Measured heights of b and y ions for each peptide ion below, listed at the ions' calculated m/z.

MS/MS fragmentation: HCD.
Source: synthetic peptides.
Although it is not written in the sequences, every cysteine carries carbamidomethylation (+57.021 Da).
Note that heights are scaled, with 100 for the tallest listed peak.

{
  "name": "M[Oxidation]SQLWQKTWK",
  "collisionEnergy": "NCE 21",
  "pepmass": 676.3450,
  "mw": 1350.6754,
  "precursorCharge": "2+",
  "data": {"147.113": [55, "y1"], "235.075": [33, "b2"], "333.192": [54, "y2"], "363.133": [65, "b3"], "434.240": [55, "y3"], "476.217": [58, "b4"], "559.311": [36, "y8(2+)"], "562.335": [38, "y4"], "602.827": [21, "y9(2+)"], "603.292": [15, "b9(2+)"], "662.297": [41, "b5"], "690.393": [68, "y5"], "790.355": [12, "b6"], "876.473": [100, "y6"], "918.450": [15, "b7"], "989.557": [63, "y7"], "1019.498": [45, "b8"], "1117.615": [29, "y8"], "1204.647": [9, "y9"], "1205.577": [48, "b9"]}
}

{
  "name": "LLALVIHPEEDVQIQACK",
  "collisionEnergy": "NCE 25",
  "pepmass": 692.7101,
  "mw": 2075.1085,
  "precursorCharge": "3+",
  "data": {"227.175": [27, "b2"], "298.213": [9, "b3"], "307.143": [2, "y2"], "378.181": [2, "y3"], "411.297": [2, "b4"], "506.239": [3, "y4"], "510.365": [2, "b5"], "619.323": [3, "y5"], "658.811": [3, "y11(2+)"], "727.341": [7, "y12(2+)"], "747.382": [2, "y6"], "783.883": [6, "y13(2+)"], "833.417": [14, "y14(2+)"], "889.959": [20, "y15(2+)"], "925.477": [100, "y16(2+)"], "982.019": [12, "y17(2+)"], "1316.615": [9, "y11"], "1453.674": [1, "y12"]}
}

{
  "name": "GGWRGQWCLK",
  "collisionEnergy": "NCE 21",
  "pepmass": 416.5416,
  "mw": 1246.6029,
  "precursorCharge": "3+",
  "data": {"115.050": [15, "b2"], "147.113": [4, "y1"], "229.119": [3, "b4(2+)"], "257.630": [1, "b5(2+)"], "260.197": [5, "y2"], "301.130": [1, "b3"], "303.657": [3, "y4(2+)"], "321.659": [4, "b6(2+)"], "414.699": [2, "b7(2+)"], "420.228": [13, "y3"], "457.231": [2, "b4"], "474.248": [24, "y7(2+)"], "494.714": [1, "b8(2+)"], "514.252": [2, "b5"], "567.287": [100, "y8(2+)"], "595.798": [10, "y9(2+)"], "606.307": [25, "y4"], "642.311": [5, "b6"], "791.387": [3, "y6"]}
}

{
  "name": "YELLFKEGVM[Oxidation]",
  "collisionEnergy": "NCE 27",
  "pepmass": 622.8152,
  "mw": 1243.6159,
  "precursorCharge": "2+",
  "data": {"166.053": [20, "y1"], "265.122": [56, "y2"], "293.113": [100, "b2"], "322.143": [2, "y3"], "406.197": [46, "b3"], "420.220": [1, "y7(2+)"], "451.186": [5, "y4"], "476.762": [3, "y8(2+)"], "519.281": [6, "b4"], "579.281": [22, "y5"], "666.350": [2, "b5"], "726.349": [69, "y6"], "839.433": [40, "y7"], "923.487": [1, "b7"], "952.517": [48, "y8"], "980.509": [2, "b8"], "1079.577": [6, "b9"], "1081.560": [5, "y9"]}
}

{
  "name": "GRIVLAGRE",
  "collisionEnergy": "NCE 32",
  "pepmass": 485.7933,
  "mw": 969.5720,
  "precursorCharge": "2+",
  "data": {"148.060": [14, "y1"], "214.130": [59, "b2"], "327.214": [14, "b3"], "412.267": [52, "b8(2+)"], "426.282": [23, "b4"], "432.220": [51, "y4"], "539.366": [44, "b5"], "545.304": [97, "y5"], "610.404": [54, "b6"], "644.373": [93, "y6"], "667.425": [37, "b7"], "757.457": [100, "y7"]}
}

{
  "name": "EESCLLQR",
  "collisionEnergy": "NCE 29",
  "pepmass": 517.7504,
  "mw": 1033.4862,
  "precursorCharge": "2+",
  "data": {"175.119": [28, "y1"], "259.092": [14, "b2"], "303.178": [59, "y2"], "345.192": [10, "y5(2+)"], "346.124": [1, "b3"], "388.708": [9, "y6(2+)"], "416.262": [100, "y3"], "529.346": [75, "y4"], "689.376": [34, "y5"], "776.408": [89, "y6"], "905.451": [4, "y7"]}
}

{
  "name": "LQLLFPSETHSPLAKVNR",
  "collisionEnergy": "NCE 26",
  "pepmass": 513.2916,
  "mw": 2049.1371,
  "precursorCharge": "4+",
  "data": {"242.150": [48, "b2"], "355.234": [13, "b3"], "374.884": [2, "y10(3+)"], "388.230": [2, "y3"], "399.253": [2, "y7(2+)"], "442.769": [2, "y8(2+)"], "446.909": [2, "y12(3+)"], "468.318": [2, "b4"], "479.260": [63, "y13(3+)"], "511.299": [3, "y9(2+)"], "516.325": [1, "y4"], "528.283": [65, "y14(3+)"], "561.823": [5, "y10(2+)"], "565.977": [10, "y15(3+)"], "603.672": [24, "y16(3+)"], "615.386": [2, "b5"], "626.344": [5, "y11(2+)"], "646.358": [2, "y17(3+)"], "669.860": [10, "y12(2+)"], "718.386": [100, "y13(2+)"], "791.920": [40, "y14(2+)"], "797.499": [4, "y7"], "848.462": [6, "y15(2+)"], "884.531": [2, "y8"]}
}

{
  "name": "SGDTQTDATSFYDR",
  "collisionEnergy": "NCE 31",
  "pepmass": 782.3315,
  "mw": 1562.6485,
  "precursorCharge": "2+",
  "data": {"145.061": [9, "b2"], "175.119": [23, "y1"], "260.088": [30, "b3"], "290.146": [10, "y2"], "361.135": [34, "b4"], "453.209": [16, "y3"], "489.194": [11, "b5"], "590.242": [6, "b6"], "600.278": [17, "y4"], "687.310": [34, "y5"], "705.269": [4, "b7"], "776.306": [3, "b8"], "788.357": [41, "y6"], "859.394": [51, "y7"], "877.353": [2, "b9"], "974.421": [66, "y8"], "1075.469": [100, "y9"], "1203.528": [27, "y10"], "1304.575": [7, "y11"]}
}

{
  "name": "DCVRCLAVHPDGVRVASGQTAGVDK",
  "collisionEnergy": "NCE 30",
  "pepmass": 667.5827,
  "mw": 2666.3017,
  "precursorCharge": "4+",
  "data": {"147.113": [17, "y1"], "262.140": [19, "y2"], "276.065": [2, "b2"], "346.136": [2, "b5(2+)"], "361.208": [2, "y3"], "402.678": [2, "b6(2+)"], "418.230": [5, "y4"], "438.197": [6, "b7(2+)"], "487.731": [2, "b8(2+)"], "489.267": [3, "y5"], "519.606": [11, "y16(3+)"], "556.260": [26, "b9(2+)"], "565.292": [18, "y17(3+)"], "590.314": [3, "y6"], "598.315": [2, "y18(3+)"], "650.653": [1, "b18(3+)"], "662.300": [5, "b11(2+)"], "672.865": [19, "y14(2+)"], "693.339": [5, "b19(3+)"], "727.021": [8, "b20(3+)"], "730.379": [7, "y15(2+)"], "750.700": [7, "b21(3+)"], "769.708": [20, "b22(3+)"], "778.905": [100, "y16(2+)"], "802.730": [3, "b23(3+)"], "804.349": [2, "b6"], "841.073": [8, "b24(3+)"], "847.434": [9, "y17(2+)"], "875.386": [13, "b7"], "896.969": [2, "y18(2+)"], "974.455": [37, "b8"], "975.475": [14, "b18(2+)"], "1039.505": [2, "b19(2+)"], "1111.514": [5, "b9"], "1154.058": [4, "b22(2+)"], "1196.629": [2, "y23(2+)"]}
}

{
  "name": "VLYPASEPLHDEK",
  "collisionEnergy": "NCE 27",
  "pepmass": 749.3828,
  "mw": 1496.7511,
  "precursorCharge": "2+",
  "data": {"147.113": [1, "y1"], "213.160": [40, "b2"], "276.155": [7, "y2"], "376.223": [10, "b3"], "391.182": [2, "y3"], "513.249": [2, "y9(2+)"], "528.241": [3, "y4"], "561.775": [100, "y10(2+)"], "643.307": [77, "y11(2+)"], "699.849": [3, "y12(2+)"], "738.378": [15, "y6"], "867.421": [3, "y7"], "954.453": [11, "y8"], "1025.490": [10, "y9"], "1122.543": [79, "y10"], "1222.610": [2, "b11"], "1285.606": [10, "y11"]}
}